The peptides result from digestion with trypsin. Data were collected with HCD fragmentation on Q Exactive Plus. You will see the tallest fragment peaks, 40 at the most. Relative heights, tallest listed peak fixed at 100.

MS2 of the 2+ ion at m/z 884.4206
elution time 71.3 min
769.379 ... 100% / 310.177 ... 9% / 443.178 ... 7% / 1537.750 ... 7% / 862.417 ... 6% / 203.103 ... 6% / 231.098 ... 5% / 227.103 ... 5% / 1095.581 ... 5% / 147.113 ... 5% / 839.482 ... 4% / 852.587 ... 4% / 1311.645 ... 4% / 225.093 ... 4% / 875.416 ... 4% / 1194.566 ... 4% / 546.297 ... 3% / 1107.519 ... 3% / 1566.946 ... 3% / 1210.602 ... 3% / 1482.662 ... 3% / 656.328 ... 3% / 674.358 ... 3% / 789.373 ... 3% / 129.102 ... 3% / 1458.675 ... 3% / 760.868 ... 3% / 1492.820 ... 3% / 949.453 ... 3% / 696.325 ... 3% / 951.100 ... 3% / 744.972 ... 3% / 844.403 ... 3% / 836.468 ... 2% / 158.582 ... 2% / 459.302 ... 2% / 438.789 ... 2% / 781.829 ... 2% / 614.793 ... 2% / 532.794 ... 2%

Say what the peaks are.
147.113 y1 +K; 310.177 y2 +Y; 836.468 y6; 1095.581 y9 +TSA; 1210.602 y10 +D; 1311.645 y11 +T; 656.328 y11^2+; 1537.750 y13 +PE; 769.379 y13^2+; 231.098 b2 +TE; 1458.675 b13; 129.102 y1-H2O; 760.868 y13-NH3^2+; 203.103 a2; 875.416 prec-H2O^2+; 227.103 EP internal; 443.178 PETD internal

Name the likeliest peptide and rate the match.
1. TEPETDTSAIRQEYK, probability 99%

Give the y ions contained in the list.
y1, y2, y6, y9, y10, y11 and y13.

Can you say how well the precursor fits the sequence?
Theoretical m/z 884.4234; mass error -3.2 ppm.

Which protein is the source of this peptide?
Nucleoprotein TPR (Mgtor, A1Z8P9), residues 1535 to 1549.